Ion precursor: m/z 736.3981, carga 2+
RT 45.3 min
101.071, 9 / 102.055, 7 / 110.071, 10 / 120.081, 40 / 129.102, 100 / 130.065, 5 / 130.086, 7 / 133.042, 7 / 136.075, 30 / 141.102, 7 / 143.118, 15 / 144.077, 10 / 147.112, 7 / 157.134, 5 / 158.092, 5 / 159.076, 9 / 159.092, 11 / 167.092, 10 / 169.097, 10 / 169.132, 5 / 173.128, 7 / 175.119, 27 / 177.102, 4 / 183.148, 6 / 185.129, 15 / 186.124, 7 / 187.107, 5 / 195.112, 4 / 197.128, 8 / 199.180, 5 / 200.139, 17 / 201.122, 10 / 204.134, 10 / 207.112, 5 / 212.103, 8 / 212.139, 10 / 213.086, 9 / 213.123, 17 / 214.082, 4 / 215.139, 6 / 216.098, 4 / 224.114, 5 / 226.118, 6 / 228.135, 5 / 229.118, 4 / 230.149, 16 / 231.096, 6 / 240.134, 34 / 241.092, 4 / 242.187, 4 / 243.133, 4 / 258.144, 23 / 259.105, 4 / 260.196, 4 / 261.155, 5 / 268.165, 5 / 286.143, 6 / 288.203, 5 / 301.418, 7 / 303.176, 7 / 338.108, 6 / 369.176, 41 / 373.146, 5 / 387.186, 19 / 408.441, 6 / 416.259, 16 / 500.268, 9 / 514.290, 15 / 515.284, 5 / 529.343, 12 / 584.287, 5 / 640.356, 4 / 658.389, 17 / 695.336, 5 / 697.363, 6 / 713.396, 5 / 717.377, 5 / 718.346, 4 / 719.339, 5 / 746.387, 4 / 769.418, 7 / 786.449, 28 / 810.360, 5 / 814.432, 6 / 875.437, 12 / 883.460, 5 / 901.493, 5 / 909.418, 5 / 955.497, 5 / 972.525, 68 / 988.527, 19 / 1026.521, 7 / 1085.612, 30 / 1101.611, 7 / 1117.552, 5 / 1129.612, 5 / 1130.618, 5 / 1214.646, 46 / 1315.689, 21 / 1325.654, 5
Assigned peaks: y1 175.119; y2 303.176; y3 416.259; y4 529.343; y5 658.389; y6 786.449; y7 972.525; y8 1085.612; y9 1214.646; y10 1315.689; b2 258.144; b3 387.186; b4 500.268; y1-NH3 158.092; y6-NH3 769.418; y7-NH3 955.497; b2-H2O 240.134; b3-H2O 369.176; a1 129.102; a2 230.149; int. TE-H2O 213.086; int. EI-CO 215.139; int. TE 231.096; int. EI 243.133; imm Q 101.071; imm E 102.055; imm W 159.092
Assignment: [+57.0215]-VTEIWQELLQR, probability 0.85
Molecular formula: C66H106N18O20
Precursor mass error: -1.0 ppm
Matched intensity: 51%
Backbone bonds with an ion: 10 of 10
Protein: Superoxide dismutase [Cu-Zn] (SOD3, A0A9L0SUY6)
Neutral mass: 1470.782 Da

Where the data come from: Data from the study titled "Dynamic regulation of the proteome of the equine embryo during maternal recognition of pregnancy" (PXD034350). Source species: Equus caballus. Experimental condition: material: embryo (conceptus). Enzyme: trypsin. Fragmentation by HCD; spectra measured on Q Exactive HF.